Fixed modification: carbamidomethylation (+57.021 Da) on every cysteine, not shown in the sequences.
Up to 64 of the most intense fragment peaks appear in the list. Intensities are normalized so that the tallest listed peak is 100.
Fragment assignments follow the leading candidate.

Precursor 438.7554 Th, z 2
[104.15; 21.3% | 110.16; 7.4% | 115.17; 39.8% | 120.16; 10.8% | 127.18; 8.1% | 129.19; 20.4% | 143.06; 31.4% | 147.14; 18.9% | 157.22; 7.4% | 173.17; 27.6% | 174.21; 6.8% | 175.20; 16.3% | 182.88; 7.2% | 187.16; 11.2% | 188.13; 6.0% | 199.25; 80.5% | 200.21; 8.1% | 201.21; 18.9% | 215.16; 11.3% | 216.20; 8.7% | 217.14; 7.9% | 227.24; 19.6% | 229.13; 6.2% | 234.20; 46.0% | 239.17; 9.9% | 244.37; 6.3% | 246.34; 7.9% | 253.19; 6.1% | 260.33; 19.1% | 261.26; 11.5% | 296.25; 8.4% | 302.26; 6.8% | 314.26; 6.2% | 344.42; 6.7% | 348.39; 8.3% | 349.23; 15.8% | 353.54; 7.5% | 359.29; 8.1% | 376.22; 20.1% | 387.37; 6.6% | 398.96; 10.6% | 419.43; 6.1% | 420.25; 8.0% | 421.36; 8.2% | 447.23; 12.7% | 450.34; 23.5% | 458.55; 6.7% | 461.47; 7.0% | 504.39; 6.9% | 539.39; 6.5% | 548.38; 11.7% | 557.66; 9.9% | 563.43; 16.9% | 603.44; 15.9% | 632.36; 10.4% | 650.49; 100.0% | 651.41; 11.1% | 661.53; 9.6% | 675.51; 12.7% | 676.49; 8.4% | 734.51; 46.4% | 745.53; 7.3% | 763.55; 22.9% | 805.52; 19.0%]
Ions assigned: y1-18 at 129.19, y1 at 147.14, a2 at 199.25, b2 at 227.24, y2 at 234.20, b3-18 at 296.25, b3 at 314.26, y3 at 349.23, y4 at 450.34, y5 at 563.43, y6 at 650.49, y6 iso1 at 651.41, y7-18 at 745.53, y7 at 763.55
Best match: LLSLTDSK
Posterior probability: 99%
Molecular formula: C38H69N9O14; Calculated mass: 875.4964 Da; Precursor error: -0.2 ppm; Explained intensity: 40%; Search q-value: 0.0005; Protein match: DNA-directed RNA polymerase subunit omega (rpoZ, Q9RRJ6); Taxon: Deinococcus radiodurans; Neutral mass: 875.496 Da

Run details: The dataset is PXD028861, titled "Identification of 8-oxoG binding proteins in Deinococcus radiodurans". This sample is of Deinococcus radiodurans R1 = ATCC 13939 = DSM 20539 origin. The sample: strain: R1 (ATCC 13939); material: whole-cell lysate; genotype: wild type; treatment: 8-oxoG-modified RNA bait; medium: TGY; time: harvested at OD600 0.8; extract: RNA affinity pull-down eluate. Protease: trypsin. Fragmentation method: HCD. MS2 resolution: low (0.5 m/z tolerance).